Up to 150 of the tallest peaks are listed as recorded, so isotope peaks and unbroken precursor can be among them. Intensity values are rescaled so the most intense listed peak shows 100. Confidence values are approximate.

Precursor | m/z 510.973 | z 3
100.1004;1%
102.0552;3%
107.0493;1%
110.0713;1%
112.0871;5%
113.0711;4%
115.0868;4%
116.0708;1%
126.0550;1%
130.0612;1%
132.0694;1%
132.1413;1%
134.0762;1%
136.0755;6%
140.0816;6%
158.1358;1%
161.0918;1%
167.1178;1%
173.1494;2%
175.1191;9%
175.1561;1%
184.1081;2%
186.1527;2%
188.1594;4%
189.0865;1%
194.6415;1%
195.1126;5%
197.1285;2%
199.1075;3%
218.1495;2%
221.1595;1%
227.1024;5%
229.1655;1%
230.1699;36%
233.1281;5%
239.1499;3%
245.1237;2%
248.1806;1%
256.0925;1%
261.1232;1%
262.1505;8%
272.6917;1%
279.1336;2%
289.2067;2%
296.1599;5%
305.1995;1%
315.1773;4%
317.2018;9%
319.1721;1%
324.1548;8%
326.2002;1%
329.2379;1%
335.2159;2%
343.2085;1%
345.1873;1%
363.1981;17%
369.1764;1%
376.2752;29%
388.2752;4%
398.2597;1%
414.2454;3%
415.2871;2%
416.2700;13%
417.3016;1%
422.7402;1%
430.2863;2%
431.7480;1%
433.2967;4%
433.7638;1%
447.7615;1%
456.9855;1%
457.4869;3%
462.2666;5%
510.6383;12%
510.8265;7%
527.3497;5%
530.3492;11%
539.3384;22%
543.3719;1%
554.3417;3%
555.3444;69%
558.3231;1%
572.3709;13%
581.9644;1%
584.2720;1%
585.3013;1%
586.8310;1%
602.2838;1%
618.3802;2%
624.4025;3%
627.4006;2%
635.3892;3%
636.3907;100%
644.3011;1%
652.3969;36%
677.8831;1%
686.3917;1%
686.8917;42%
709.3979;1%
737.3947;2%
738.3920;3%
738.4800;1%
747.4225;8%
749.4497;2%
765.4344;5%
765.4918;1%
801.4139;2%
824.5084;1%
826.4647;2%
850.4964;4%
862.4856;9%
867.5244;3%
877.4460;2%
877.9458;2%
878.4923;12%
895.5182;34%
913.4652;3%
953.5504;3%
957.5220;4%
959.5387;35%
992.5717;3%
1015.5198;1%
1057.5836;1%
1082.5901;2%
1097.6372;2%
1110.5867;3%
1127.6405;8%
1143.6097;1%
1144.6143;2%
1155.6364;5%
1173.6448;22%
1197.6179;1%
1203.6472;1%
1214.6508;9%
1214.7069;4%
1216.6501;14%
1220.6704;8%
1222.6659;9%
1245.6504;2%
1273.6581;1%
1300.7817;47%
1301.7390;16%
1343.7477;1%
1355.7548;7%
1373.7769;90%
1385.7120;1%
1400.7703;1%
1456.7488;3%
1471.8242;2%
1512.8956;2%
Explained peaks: E immonium 102.06 | R-NH3 immonium 112.09 | Y immonium 136.08 | internal PP-CO 167.12 | internal PP 195.11 | internal PE-CO 199.11 | internal PE 227.10 | whole tag 230.17 | internal PY-CO 233.13 | internal PY 261.12 | a1+ 289.21 | b1+ 317.20 | internal PPE 324.15 | b4++ 335.22 | y1+ 376.28 | a2+ 388.28 | b2-H2O+ 398.26 | b2+ 416.27 | y5-H2O++ 422.74 | y5++ 431.75 | y2+ 539.34 | b3-NH3+ 555.34 | y7++ 558.32 | b3+ 572.37 | internal PPEPY 584.27 | y3-H2O+ 618.38 | y3+ 636.39 | b4-NH3+ 652.40 | y4-H2O+ 747.42 | b5-NH3+ 749.45 | y4+ 765.43 | y5+ 862.49 | a6+ 867.52 | b6-NH3+ 878.49 | b6+ 895.52 | y6+ 959.54 | b7+ 992.57 | y7-H2O+ 1097.64 | a8+ 1127.64 | b8+ 1155.64 | y8+ 1214.71
Peptide matches:
- [+229.1629]-SVRPPEPYK[+229.1629] (confident)
Modifications: a TMT 6/10/11-plex tag on the N-terminus and a TMT 6/10/11-plex tag on K9
Chemical formula: C65[13C]8H117N15[15N]2O18
Monoisotopic mass: 1529.8972 Da
Explained intensity: 50%
Backbone bonds with an ion: 8 of 8
Protein match: Large ribosomal subunit protein uL6 (rplF, Q99S36)
Location: 150-158
Taxon: Staphylococcus aureus
Precursor neutral mass: 1529.897 Da
Stretches of unproven order: none

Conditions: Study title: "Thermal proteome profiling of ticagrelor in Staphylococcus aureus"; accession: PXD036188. The sample material stems from Staphylococcus aureus. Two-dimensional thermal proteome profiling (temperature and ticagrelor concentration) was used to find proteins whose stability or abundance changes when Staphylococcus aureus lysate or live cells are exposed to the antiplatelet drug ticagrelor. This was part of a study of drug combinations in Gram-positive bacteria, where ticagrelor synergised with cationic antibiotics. Experimental condition: tmt mix: ticagrelor doses and temperatures (2D thermal proteome profiling). For digestion, trypsin was used. The data come from Q Exactive.